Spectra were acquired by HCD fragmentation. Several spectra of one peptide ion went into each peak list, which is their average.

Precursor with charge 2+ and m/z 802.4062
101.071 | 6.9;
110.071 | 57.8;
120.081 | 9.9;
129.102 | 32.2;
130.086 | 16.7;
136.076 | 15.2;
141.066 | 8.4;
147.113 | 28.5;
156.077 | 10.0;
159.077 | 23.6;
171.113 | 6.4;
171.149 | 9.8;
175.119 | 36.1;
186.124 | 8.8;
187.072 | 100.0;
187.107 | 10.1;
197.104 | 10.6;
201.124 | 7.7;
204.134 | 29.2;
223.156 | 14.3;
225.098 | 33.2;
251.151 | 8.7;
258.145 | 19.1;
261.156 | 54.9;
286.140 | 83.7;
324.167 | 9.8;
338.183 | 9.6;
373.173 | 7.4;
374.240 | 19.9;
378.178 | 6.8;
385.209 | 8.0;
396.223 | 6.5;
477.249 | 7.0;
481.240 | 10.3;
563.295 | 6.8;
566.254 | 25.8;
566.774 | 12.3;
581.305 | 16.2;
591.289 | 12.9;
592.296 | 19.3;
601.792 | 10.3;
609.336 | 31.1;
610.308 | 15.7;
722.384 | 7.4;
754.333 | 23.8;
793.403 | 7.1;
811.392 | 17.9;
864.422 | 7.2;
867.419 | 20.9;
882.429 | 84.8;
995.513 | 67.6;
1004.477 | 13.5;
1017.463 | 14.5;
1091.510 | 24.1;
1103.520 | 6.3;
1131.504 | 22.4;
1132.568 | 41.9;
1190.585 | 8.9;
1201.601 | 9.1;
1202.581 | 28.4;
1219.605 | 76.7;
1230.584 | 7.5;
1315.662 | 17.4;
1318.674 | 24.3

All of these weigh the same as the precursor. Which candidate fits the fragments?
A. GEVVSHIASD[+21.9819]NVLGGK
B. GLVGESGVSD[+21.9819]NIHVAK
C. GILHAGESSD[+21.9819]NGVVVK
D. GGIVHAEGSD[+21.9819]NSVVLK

A - GEVVSHIASD[+21.9819]NVLGGK. Matched b and y ion counts: 19 for A, 3 for B, 3 for C and 1 for D.

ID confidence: secure
Fragment assignments: 110.071: immonium H, 129.102: y1-18, 130.086: y1-17, 147.113: y1, 159.077: a2, 171.113: internal-LG, 186.124: y2-18, 187.072: b2, 187.107: y2-17, 197.104: internal-SH-28, 204.134: y2, 223.156: internal-HI-28, 225.098: internal-SH, 251.151: internal-HI, 258.145: a3, 261.156: y3, 286.140: b3, 324.167: internal-VSH, 338.183: internal-SHI, 374.240: y4, 385.209: b4, 566.254: b11^2, 591.289: b6-18, 601.792: y12-17^2, 610.308: y12^2, 722.384: b7, 811.392: y8, 864.422: y9-18, 882.429: y9, 995.513: y10, 1017.463: b10, 1103.520: a11, 1131.504: b11, 1132.568: y11, 1201.601: y12-18, 1202.581: y12-17, 1219.605: y12, 1230.584: b12, 1318.674: y13